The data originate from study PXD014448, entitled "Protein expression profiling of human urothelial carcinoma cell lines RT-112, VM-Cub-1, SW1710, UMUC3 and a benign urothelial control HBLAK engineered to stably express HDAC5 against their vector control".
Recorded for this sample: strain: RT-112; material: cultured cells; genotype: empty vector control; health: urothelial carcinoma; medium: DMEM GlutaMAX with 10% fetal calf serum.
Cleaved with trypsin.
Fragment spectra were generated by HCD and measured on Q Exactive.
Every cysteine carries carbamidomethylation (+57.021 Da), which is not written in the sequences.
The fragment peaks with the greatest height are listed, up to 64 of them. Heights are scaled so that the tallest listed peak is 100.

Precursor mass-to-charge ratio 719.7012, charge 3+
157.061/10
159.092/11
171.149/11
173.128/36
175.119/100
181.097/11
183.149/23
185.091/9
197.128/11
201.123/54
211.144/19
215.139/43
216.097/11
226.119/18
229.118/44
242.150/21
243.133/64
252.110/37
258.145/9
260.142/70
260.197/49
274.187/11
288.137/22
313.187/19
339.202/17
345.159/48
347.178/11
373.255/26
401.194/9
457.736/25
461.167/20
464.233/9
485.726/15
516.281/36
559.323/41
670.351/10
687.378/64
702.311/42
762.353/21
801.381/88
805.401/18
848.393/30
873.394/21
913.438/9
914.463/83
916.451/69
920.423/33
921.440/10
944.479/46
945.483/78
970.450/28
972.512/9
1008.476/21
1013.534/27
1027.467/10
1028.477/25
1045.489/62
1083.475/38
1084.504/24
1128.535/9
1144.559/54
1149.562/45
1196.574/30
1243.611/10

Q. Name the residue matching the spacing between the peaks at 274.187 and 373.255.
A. Taking the difference yields 99.068, in agreement with valine (V), residue mass 99.068.

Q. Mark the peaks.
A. y1 +R = 175.119 | y2 +V = 274.187 | y3 +V = 373.255 | y5 +GE = 559.323 | y6 +Q = 687.378 | y8 +ND = 916.451 | y9 +E = 1045.489 | y10 +V = 1144.559 | b3 +M[Oxidation]AK = 347.178 | b6 +PEE = 702.311 | b7 +V = 801.381 | b7²⁺ = 401.194 | b8 +L = 914.463 | b8²⁺ = 457.736 | b9 +V = 1013.534 | y6-NH3 = 670.351

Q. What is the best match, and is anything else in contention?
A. {"M[Oxidation]AKPEEVLVVENDQGEVVR": "99%"}

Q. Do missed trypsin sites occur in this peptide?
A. No site was missed.

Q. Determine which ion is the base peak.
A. That peak, m/z 175.119, is y1: the last residue (R), charge 1+.

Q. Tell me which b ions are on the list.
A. b3, b6, b7, b8 and b9.

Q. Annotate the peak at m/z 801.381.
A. The peak at m/z 801.381 comes from b7, that is, the first 7 residues (MAKPEEV), charge 1+.